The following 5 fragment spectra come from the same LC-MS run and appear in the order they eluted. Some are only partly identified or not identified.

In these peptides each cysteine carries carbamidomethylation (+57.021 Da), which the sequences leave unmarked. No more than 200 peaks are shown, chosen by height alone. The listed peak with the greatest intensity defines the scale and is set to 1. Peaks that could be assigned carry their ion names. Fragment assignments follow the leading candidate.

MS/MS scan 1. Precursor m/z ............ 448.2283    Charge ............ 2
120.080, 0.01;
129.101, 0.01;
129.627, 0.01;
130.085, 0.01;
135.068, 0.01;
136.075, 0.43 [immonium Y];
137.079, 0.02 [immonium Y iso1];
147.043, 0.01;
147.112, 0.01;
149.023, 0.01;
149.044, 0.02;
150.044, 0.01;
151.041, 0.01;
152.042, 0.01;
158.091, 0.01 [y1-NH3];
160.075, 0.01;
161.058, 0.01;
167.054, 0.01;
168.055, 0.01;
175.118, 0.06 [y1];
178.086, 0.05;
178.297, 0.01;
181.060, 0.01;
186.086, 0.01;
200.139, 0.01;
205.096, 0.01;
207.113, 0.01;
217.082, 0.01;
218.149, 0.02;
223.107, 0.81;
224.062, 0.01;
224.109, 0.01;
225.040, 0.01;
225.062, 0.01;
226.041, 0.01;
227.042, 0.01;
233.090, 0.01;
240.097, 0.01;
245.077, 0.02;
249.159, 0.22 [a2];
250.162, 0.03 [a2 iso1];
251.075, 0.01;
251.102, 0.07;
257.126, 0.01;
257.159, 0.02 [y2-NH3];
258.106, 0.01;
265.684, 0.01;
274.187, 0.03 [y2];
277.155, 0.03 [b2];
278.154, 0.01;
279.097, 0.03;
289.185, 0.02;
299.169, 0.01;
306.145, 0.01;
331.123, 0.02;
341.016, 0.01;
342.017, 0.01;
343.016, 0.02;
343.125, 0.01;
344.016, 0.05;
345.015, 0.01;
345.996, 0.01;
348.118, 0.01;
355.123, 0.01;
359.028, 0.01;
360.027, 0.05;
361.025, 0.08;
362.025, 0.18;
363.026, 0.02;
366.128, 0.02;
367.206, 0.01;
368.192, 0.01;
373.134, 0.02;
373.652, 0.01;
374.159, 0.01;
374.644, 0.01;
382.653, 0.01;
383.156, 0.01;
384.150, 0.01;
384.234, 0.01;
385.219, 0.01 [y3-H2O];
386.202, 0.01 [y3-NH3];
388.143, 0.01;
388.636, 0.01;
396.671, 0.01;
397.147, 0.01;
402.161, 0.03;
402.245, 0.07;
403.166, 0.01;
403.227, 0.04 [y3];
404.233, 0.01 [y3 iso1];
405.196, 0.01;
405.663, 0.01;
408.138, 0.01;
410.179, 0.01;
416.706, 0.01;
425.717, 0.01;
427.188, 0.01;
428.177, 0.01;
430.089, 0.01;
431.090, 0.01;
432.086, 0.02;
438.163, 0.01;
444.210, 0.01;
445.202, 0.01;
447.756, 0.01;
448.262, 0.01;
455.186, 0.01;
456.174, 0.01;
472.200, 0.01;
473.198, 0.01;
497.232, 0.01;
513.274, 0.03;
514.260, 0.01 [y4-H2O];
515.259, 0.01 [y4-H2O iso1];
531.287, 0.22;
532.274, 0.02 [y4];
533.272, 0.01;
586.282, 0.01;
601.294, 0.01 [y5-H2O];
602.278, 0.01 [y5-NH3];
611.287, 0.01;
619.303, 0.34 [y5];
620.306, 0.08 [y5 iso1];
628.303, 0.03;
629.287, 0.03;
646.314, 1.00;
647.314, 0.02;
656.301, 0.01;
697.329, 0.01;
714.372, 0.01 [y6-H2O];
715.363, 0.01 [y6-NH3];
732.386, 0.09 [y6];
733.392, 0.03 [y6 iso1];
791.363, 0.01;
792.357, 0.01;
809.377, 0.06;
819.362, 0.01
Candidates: {"YISEEVR": 0.95}
PTMs: none
Molecular formula: C39H62N10O14
Share of listed intensity explained: 30%
Measured neutral mass: 894.442 Da

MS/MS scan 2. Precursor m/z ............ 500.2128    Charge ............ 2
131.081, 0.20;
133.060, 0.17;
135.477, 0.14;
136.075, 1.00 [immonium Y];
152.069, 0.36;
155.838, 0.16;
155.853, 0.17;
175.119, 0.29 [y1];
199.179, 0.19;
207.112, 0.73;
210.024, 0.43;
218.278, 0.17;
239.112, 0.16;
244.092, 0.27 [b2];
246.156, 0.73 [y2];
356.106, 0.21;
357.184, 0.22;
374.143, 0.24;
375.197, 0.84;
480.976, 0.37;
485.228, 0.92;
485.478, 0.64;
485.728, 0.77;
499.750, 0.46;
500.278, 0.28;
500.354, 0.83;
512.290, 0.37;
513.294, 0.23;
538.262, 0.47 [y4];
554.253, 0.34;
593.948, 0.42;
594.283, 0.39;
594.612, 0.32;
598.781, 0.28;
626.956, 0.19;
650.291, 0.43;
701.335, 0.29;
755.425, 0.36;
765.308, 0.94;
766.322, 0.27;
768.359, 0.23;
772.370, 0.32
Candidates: {"(ac)-SNM(ox)AEYAR": 0.50, "something unlisted": 0.50}
Measured neutral mass: 998.411 Da

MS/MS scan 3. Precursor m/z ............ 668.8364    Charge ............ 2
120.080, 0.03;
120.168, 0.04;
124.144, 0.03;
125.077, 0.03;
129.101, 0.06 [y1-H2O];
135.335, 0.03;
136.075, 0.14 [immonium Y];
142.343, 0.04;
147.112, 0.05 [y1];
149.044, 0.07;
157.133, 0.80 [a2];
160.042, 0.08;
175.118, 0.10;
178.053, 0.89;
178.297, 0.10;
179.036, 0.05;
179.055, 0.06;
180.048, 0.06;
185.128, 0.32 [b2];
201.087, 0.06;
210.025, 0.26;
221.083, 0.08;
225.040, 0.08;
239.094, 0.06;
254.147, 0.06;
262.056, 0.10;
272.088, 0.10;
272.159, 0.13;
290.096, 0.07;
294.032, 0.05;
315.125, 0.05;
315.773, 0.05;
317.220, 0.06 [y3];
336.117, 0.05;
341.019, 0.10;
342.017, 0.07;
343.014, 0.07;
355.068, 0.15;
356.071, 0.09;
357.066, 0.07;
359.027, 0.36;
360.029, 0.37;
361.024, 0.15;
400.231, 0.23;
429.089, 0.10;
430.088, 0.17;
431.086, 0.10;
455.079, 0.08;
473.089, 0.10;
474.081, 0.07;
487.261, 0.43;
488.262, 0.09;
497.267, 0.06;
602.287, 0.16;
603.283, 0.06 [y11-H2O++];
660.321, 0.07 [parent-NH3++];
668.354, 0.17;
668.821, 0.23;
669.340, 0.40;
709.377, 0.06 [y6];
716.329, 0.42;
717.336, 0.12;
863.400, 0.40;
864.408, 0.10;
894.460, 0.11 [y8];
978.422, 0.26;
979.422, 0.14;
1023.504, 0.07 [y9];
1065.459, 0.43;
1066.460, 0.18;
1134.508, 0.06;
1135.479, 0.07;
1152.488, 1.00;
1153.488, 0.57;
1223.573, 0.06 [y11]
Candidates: {"LAEEGQTYQGLK": 0.50, "something unlisted": 0.50}
Measured neutral mass: 1335.658 Da

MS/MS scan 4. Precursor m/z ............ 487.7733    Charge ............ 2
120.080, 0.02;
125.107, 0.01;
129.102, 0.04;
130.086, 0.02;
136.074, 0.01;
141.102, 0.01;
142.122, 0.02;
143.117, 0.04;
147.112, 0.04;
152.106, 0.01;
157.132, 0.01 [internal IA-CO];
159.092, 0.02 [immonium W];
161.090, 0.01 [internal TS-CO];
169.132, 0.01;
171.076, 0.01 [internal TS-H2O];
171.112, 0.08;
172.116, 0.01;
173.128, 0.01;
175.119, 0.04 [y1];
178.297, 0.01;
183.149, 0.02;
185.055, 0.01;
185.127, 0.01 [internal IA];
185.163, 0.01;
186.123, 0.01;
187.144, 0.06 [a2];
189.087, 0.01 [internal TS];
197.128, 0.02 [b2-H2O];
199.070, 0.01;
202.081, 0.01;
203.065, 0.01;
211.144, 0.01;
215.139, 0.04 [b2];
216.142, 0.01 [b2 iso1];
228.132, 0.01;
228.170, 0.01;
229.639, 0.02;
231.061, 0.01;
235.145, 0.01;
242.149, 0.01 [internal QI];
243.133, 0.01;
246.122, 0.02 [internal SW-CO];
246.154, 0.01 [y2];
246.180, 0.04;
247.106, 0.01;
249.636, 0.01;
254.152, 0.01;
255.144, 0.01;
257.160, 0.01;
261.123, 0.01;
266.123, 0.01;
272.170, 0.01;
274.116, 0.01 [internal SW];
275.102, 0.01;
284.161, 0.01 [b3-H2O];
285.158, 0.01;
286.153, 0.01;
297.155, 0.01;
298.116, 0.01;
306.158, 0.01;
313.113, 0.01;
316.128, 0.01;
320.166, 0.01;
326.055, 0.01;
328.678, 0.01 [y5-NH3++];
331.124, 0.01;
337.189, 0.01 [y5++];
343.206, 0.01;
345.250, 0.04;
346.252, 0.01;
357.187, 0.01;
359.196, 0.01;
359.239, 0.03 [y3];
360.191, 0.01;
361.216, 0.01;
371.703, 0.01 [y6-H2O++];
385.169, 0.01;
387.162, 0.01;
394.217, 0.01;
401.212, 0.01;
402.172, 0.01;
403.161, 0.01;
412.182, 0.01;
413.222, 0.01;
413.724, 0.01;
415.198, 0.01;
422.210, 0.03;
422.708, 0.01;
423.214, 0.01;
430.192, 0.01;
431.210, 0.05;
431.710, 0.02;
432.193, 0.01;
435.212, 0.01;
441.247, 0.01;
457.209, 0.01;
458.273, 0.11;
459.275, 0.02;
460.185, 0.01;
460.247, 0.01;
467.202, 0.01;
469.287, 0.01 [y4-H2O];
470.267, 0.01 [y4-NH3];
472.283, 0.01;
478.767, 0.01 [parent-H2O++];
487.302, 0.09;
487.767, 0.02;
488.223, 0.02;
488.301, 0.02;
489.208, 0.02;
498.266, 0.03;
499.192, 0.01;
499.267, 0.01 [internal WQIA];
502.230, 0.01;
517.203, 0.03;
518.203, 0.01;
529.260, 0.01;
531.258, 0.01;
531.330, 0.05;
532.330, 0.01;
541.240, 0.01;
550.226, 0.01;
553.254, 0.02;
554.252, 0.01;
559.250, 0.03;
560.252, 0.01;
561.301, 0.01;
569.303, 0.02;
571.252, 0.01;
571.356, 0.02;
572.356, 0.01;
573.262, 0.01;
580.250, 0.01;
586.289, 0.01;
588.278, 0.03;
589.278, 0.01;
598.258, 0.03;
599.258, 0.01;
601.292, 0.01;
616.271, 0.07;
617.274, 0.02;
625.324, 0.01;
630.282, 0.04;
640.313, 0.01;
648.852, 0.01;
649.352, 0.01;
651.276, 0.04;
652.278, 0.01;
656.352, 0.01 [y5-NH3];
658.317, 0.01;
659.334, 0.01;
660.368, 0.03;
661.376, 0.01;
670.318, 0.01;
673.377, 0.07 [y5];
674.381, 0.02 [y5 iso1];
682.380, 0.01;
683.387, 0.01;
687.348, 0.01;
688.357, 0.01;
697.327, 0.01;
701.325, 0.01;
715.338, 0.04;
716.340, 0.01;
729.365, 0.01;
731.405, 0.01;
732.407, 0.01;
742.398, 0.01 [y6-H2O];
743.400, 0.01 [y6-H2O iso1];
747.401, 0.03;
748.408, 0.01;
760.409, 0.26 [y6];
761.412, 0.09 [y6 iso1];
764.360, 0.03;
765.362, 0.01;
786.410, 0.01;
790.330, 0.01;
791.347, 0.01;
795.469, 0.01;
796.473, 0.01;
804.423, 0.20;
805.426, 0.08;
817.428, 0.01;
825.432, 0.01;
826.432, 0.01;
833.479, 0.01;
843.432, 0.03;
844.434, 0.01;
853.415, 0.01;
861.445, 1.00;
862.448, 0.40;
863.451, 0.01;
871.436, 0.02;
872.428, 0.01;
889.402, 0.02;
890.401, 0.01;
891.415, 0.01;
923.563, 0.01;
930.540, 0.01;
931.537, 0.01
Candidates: {"LTSWQIAR": 0.90}
PTMs: none
Molecular formula: C44H71N13O12
Share of listed intensity explained: 17%
Measured neutral mass: 973.532 Da

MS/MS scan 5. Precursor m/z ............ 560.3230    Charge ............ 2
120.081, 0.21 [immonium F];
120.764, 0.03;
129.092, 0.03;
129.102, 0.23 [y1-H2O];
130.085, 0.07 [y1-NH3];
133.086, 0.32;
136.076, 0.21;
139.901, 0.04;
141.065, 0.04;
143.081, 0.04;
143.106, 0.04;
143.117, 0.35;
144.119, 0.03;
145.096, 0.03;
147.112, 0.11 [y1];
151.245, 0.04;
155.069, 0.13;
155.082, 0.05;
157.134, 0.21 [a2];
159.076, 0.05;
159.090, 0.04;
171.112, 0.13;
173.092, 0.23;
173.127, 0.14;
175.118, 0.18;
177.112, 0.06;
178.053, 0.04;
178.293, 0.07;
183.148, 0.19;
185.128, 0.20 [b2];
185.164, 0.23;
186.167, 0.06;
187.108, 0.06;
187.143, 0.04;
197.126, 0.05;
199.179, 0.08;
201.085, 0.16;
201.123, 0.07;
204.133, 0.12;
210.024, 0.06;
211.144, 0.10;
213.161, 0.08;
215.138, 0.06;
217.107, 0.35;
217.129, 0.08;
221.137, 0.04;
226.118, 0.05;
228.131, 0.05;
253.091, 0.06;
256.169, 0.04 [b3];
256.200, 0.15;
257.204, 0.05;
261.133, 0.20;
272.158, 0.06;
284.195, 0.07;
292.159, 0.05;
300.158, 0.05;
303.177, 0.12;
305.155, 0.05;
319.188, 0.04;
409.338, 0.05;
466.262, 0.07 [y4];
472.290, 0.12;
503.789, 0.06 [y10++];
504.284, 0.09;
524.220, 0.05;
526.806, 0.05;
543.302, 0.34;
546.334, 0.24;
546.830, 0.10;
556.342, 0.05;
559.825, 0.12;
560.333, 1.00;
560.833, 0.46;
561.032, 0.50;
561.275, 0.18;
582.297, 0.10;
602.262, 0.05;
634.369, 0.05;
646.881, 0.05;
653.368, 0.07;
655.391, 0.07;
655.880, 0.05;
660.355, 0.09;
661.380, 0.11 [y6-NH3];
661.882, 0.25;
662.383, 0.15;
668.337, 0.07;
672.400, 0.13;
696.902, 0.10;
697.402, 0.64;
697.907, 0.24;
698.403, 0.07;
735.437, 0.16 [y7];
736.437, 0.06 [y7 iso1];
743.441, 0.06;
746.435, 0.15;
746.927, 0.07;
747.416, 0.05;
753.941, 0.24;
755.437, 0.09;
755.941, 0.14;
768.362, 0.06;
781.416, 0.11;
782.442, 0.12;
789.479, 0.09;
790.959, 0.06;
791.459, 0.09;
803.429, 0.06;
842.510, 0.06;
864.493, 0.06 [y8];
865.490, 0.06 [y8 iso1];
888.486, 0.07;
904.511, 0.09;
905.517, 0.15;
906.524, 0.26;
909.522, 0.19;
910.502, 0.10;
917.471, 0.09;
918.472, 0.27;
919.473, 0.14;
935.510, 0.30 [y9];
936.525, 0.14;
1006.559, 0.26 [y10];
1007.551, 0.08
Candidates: {"IAAEGLVFATK": 0.80, "something unlisted": 0.20}
Measured neutral mass: 1118.631 Da

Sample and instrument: Protein cleavage by trypsin. MS/MS on LTQ Orbitrap Elite, fragmentation by HCD.